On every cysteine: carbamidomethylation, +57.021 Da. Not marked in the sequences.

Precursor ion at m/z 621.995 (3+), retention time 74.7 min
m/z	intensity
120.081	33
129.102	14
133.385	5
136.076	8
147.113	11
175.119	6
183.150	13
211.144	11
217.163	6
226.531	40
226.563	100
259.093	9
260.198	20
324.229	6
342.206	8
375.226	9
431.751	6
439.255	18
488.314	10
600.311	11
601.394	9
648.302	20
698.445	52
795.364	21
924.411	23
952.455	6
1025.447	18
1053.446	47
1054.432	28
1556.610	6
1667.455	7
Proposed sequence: TRSDSTFEEIPIIDLK (confidence 0.99)
Molecular formula: C82H134N20O29; Calculated monoisotopic mass: 1862.9626 Da; Explained intensity: 57%; Backbone bonds with an ion: 10 of 15; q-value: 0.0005; Residues whose order the peaks leave open: T1-T6
Fragment ions: 120.081 immonium F, 129.102 y1-18, 147.113 y1, 183.150 int. IP-28, 211.144 int. IP, 259.093 int. EE, 260.198 y2, 324.229 int. IPI, 342.206 int. IID, 375.226 y3, 439.255 int. PIID, 488.314 y4, 601.394 y5, 648.302 b6, 698.445 y6, 795.364 b7, 924.411 b8, 1053.446 b9

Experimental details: The specimen is from Fomitopsis pinicola. Proteolytic enzyme: trypsin. Note that the instrument was Orbitrap Exploris 480.